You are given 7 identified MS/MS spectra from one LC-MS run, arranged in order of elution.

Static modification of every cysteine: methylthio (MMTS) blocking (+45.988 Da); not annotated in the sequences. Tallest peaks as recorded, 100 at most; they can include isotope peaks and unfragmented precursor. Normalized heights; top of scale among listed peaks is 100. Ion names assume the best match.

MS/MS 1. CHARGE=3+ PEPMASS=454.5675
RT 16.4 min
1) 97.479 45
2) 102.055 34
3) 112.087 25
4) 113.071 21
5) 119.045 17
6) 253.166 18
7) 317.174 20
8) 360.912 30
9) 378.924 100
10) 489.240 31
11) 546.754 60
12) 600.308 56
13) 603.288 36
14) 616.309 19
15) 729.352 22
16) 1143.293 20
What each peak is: y5++ = 317.174 | y8++ = 489.240 | y9++ = 546.754 | b5 = 600.308 | b6 = 729.352 | y5-NH3 = 616.309 | b2-NH3 = 253.166 | E immonium = 102.055 | R-NH3 immonium = 112.087
Shortlist:
1) LRDTNESTNRR (probable, 90%)
Chemical formula: C52H92N22O21; Share of listed intensity explained: 52%; Protein: Endoplasmic reticulum vesicle protein 25 (ERV25, P54837); Organism: Saccharomyces cerevisiae; Order not shown by the fragments: L1-R2, T4-N5, S7-R11

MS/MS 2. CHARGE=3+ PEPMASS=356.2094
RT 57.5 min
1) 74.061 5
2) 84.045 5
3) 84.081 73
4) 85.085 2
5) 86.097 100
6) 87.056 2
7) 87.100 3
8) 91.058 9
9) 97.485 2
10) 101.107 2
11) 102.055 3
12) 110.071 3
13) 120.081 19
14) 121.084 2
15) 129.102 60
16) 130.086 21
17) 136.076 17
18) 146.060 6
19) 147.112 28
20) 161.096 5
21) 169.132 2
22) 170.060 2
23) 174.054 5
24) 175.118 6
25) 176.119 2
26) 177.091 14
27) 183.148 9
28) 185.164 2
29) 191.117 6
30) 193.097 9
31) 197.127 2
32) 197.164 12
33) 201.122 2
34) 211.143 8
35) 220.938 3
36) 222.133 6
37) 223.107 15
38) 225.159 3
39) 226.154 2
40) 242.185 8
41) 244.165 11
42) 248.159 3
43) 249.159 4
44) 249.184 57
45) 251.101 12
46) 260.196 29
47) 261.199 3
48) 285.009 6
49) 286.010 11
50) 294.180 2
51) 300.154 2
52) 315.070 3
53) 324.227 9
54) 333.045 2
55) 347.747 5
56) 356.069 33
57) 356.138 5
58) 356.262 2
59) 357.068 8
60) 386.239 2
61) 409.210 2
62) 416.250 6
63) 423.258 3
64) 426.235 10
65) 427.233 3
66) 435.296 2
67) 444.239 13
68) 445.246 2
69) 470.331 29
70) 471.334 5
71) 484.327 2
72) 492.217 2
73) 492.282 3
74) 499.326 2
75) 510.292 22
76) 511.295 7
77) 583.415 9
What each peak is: y1 = 147.112 | y1++ = 74.061 | y2 = 260.196 | y3 = 423.258 | y4 = 510.292 | b4 = 444.239 | y1-H2O = 129.102 | y1-NH3 = 130.086 | y2-H2O = 242.185 | y4-H2O = 492.282 | b2-NH3 = 211.143 | b4-H2O = 426.235 | a1 = 101.107 | a4 = 416.250 | K-NH3 immonium = 84.081 | L/I immonium = 86.097 | Y immonium = 136.076 | K-NH3 immonium iso1 = 85.085 | L/I immonium iso1 = 87.100 | y2 iso1 = 261.199 | b4 iso1 = 445.246 | y4 iso1 = 511.295
Shortlist:
1) KVDTISYIK (secure, 99%)
Chemical formula: C49H83N11O15; Share of listed intensity explained: 52%; Protein: Uncharacterized protein RSN1 (RSN1, Q03516); Organism: Saccharomyces cerevisiae; Order not shown by the fragments: K1-T4

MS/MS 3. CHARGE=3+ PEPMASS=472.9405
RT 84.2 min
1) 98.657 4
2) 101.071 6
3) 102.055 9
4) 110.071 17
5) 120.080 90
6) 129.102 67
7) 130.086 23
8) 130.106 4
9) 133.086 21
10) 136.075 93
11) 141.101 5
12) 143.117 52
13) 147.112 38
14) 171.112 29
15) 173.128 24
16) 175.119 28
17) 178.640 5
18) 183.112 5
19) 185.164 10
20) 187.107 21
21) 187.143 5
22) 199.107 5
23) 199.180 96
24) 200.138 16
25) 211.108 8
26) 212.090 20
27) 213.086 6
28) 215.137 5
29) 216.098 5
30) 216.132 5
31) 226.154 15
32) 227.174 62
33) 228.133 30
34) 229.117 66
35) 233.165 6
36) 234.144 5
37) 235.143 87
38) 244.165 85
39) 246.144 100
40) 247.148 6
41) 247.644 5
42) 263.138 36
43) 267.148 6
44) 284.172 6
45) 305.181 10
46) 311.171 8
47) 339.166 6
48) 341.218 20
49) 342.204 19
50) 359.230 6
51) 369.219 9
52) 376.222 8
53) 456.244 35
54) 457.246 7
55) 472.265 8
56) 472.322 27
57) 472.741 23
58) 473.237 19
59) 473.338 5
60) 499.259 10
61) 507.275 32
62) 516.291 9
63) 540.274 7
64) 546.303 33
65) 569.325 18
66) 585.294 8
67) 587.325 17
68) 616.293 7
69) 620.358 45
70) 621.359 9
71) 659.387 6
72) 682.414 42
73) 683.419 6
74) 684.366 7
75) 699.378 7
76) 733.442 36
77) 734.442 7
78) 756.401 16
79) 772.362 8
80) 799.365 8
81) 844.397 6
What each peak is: y1 = 147.112 | y2 = 234.144 | y3 = 305.181 | y5 = 507.275 | y6 = 620.358 | y7 = 733.442 | b2 = 171.112 | b7 = 585.294 | b8 = 684.366 | y1-H2O = 129.102 | y1-NH3 = 130.086 | y2-H2O = 216.132 | a2 = 143.117 | y1-H2O iso1 = 130.106 | y6 iso1 = 621.359 | y7 iso1 = 734.442
Shortlist:
1) AVAGATNVLITTASK (secure, 99%)
Chemical formula: C61H109N17O21; Share of listed intensity explained: 21%; Protein: Protein SLA2 (SLA2, P33338); Organism: Saccharomyces cerevisiae; Order not shown by the fragments: A1-V2, A3-N7
Further peaks fit a co-eluting peptide: YVILPDPK (2+, m/z 472.78): y2 = 244.165 | b2 = 263.138 | b3 = 376.222 | y4 = 456.244 | y5 = 569.325 | y6 = 682.414

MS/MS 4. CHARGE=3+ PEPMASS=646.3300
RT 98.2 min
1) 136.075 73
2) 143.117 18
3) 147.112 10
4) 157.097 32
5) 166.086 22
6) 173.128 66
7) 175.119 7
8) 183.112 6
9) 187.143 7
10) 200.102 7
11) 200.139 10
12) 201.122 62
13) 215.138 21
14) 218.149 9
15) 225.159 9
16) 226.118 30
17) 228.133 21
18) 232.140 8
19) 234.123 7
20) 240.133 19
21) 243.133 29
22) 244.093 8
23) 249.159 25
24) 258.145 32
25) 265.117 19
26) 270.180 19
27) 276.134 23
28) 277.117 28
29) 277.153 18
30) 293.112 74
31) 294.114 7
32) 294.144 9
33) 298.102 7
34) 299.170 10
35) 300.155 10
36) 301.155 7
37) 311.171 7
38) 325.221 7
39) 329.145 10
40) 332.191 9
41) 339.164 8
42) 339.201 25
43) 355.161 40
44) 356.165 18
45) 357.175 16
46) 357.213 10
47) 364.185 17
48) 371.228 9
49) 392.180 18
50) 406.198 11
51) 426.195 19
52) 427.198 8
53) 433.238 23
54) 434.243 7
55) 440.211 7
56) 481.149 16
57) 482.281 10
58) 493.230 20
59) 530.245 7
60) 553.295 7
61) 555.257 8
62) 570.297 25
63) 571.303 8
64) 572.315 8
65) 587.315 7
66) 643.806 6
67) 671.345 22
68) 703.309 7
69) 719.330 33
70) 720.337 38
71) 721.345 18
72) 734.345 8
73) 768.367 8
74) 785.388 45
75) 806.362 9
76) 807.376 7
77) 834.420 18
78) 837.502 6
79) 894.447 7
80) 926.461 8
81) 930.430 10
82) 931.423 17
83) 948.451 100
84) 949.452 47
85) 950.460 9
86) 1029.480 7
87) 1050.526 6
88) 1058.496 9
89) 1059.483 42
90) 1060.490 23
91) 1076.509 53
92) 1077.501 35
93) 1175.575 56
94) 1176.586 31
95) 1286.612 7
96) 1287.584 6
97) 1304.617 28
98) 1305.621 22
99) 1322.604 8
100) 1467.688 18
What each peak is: y1 = 147.112 | y2 = 218.149 | y3 = 332.191 | y4 = 433.238 | y5 = 570.297 | y6 = 671.345 | y7 = 785.388 | y8 = 948.451 | y9 = 1076.509 | y10 = 1175.575 | y11 = 1304.617 | y12 = 1467.688 | y12++ = 734.345 | b2 = 157.097 | b3 = 270.180 | b4 = 357.213 | y2-H2O = 200.139 | y2-NH3 = 201.122 | y7-NH3 = 768.367 | y8-NH3 = 931.423 | y9-H2O = 1058.496 | y9-NH3 = 1059.483 | y9-NH3++ = 530.245 | y11-H2O = 1286.612 | y11-NH3 = 1287.584 | y11-H2O++ = 643.806 | b4-H2O = 339.201 | VQ internal = 228.133 | GLS-H2O internal = 240.133 | LY-CO internal = 249.159 | GLS internal = 258.145 | YE-CO internal = 265.117 | LY internal = 277.153 | YE internal = 293.112 | EVQ-H2O internal = 339.164 | EVQ internal = 357.175 | SLY internal = 364.185 | GLSL internal = 371.228 | YEV internal = 392.180 | LYE internal = 406.198 | SLYE internal = 493.230 | Y immonium = 136.075 | YE internal iso1 = 294.114 | y4 iso1 = 434.243 | y5 iso1 = 571.303 | y8 iso1 = 949.452 | y8 iso2 = 950.460 | y9-NH3 iso1 = 1060.490 | y10 iso1 = 1176.586 | y11 iso1 = 1305.621
Shortlist:
1) VGLSLYEVQYNTHTNAK (secure, 99%)
Chemical formula: C86H133N23O28; Share of listed intensity explained: 62%; Protein: Retrograde regulation protein 2 (RTG2, P32608); Organism: Saccharomyces cerevisiae; Order not shown by the fragments: V1-G2

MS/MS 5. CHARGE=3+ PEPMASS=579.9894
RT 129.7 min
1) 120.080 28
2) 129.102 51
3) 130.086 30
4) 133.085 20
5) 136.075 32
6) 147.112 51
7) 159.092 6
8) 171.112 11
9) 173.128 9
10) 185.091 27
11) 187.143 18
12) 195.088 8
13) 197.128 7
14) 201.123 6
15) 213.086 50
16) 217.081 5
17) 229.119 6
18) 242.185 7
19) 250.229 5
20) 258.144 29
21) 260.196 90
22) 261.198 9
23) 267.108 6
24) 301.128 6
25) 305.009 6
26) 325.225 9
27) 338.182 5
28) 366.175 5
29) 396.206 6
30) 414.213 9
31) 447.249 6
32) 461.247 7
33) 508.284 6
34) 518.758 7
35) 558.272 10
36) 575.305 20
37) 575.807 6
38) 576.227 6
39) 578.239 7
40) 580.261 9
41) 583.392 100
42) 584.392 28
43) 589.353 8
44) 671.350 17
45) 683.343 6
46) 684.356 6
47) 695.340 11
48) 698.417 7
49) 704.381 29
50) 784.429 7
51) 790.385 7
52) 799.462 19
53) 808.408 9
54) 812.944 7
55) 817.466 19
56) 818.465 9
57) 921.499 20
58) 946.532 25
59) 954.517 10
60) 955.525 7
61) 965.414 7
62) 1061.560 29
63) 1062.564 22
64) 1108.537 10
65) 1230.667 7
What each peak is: y1 = 147.112 | y2 = 260.196 | y5 = 589.353 | y6 = 704.381 | y7 = 817.466 | y8 = 954.517 | y10 = 1230.667 | b2 = 171.112 | b3 = 258.144 | b5 = 508.284 | b6 = 671.350 | b7 = 784.429 | b8 = 921.499 | b8++ = 461.247 | b10++ = 575.305 | y1-H2O = 129.102 | y1-NH3 = 130.086 | y2-H2O = 242.185 | SL-CO internal = 173.128 | SL internal = 201.123 | TD internal = 217.081 | LD internal = 229.119 | HY internal = 301.128 | SLH internal = 338.182 | HLD internal = 366.175 | LHY internal = 414.213 | Y immonium = 136.075 | y2 iso1 = 261.198 | b10++ iso1 = 575.807 | y7 iso1 = 818.465 | y8 iso1 = 955.525
Shortlist:
1) LGSLHYIHLDLTDLK (secure, 99%)
Chemical formula: C80H128N20O23; Share of listed intensity explained: 50%; Protein: Probable oxidoreductase ENV9 (ENV9, Q08651); Organism: Saccharomyces cerevisiae; Order not shown by the fragments: L1-G2, L4-H5, L11-D13

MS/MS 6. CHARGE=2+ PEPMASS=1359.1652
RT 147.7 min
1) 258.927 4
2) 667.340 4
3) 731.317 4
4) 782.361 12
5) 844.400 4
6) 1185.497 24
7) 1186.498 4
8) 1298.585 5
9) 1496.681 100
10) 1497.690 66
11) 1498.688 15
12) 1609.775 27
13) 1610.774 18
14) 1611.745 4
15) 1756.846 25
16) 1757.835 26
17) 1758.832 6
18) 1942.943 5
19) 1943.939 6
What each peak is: y5 = 667.340 | y6 = 782.361 | y10 = 1185.497 | y11 = 1298.585 | y13 = 1496.681 | y14 = 1609.775 | y15 = 1756.846 | y17 = 1942.943 | b9-H2O = 844.400 | y10 iso1 = 1186.498 | y13 iso1 = 1497.690 | y13 iso2 = 1498.688 | y14 iso1 = 1610.774 | y17 iso1 = 1943.939
Shortlist:
1) ISISTSGESVFLPTISSNDDEYLSR (probable, 90%)
Chemical formula: C117H185N29O45; Share of listed intensity explained: 88%; Protein: Protein ECM21 (ECM21, P38167); Organism: Saccharomyces cerevisiae; Order not shown by the fragments: I1-E8, S9-V10, P13-T14, S16-D19, E21-R25

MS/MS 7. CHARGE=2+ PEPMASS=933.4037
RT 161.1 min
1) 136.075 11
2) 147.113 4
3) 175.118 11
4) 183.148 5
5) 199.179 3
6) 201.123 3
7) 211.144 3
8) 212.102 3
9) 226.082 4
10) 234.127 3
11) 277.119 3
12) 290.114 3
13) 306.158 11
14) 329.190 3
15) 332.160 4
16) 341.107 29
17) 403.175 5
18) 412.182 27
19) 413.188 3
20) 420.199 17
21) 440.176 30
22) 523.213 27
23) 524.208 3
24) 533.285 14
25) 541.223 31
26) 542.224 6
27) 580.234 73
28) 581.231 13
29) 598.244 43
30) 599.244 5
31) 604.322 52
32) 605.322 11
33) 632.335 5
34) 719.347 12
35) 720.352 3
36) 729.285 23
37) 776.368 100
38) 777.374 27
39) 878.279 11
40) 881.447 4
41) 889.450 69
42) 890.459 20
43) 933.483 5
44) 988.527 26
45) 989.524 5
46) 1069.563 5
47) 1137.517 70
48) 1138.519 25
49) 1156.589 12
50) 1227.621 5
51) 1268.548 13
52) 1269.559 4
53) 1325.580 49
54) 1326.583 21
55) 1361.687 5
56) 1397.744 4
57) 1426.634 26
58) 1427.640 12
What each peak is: y1 = 175.118 | y2 = 306.158 | y3 = 420.199 | y4 = 533.285 | y5 = 604.322 | y6 = 719.347 | y7 = 776.368 | y8 = 889.450 | y9 = 988.527 | y10 = 1137.517 | y11 = 1268.548 | y12 = 1325.580 | y13 = 1426.634 | b2 = 226.082 | b3 = 341.107 | b4 = 440.176 | b5 = 541.223 | b6 = 598.244 | b7 = 729.285 | b8 = 878.279 | y3-NH3 = 403.175 | b5-H2O = 523.213 | b6-H2O = 580.234 | a4 = 412.182 | VT internal = 201.123 | TGM internal = 290.114 | a4 iso1 = 413.188 | b5 iso1 = 542.224 | b6 iso1 = 599.244 | y5 iso1 = 605.322 | y6 iso1 = 720.352 | y7 iso1 = 777.374 | y8 iso1 = 890.459 | y9 iso1 = 989.524 | y10 iso1 = 1138.519 | y11 iso1 = 1269.559 | y12 iso1 = 1326.583 | y13 iso1 = 1427.640
Shortlist:
1) (pyro)-QNDVTGMCVIGDALNMR (secure, 99%)
Chemical formula: C74H124N22O26S4; Share of listed intensity explained: 90%; Protein: Squalene epoxidase ERG1 (ERG1, P32476); Organism: Saccharomyces cerevisiae; Order not shown by the fragments: Q1-N2

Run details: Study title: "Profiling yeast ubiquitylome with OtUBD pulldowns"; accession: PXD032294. Derived from Saccharomyces cerevisiae. Recorded for this sample: material: whole cell lysate, affinity pulldown eluate; medium: YPD; time: mid-exponential phase. Proteins were cut into peptides with trypsin. Instrument: Q Exactive.